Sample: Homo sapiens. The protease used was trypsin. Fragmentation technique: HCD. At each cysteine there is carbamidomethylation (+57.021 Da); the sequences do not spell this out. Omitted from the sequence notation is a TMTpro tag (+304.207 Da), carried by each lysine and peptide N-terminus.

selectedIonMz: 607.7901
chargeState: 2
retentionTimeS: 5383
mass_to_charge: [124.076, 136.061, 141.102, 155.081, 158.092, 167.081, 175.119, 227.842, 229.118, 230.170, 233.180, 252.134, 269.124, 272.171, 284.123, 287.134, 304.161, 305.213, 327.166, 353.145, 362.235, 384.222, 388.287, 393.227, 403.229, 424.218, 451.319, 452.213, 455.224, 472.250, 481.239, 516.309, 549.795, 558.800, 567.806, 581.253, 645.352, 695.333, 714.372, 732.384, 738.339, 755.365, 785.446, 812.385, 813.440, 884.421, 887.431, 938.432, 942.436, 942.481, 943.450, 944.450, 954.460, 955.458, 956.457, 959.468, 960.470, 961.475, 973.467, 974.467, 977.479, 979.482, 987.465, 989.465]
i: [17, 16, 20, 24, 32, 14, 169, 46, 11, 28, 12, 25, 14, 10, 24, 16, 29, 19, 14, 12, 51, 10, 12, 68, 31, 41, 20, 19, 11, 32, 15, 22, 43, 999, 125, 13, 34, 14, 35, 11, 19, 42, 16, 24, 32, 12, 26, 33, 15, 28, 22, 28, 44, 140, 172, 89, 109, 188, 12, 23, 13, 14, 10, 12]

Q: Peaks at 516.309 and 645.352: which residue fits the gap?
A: A residue mass of 129.043, that of glutamate (E), matches the observed gap of 129.043.

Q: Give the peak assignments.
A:
m/z 155.081: int(PG)
m/z 158.092: y1-NH3
m/z 175.119: y1
m/z 229.118: int(VE)
m/z 284.123: int(PGE)
m/z 287.134: y2-NH3
m/z 304.161: y2
m/z 305.213: cleaved tag
m/z 362.235: b1
m/z 403.229: y3
m/z 472.250: y4-H3PO4
m/z 516.309: b3
m/z 558.800: precursor-H3PO4²⁺
m/z 645.352: b4
m/z 714.372: b5-H3PO4
m/z 755.365: y7-H3PO4
m/z 813.440: b6-H3PO4
m/z 942.481: b7-H3PO4

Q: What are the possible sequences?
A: GPGES(+79.97)VER
Estimated probability: 0.99

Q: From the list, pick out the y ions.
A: y1, y2 and y3.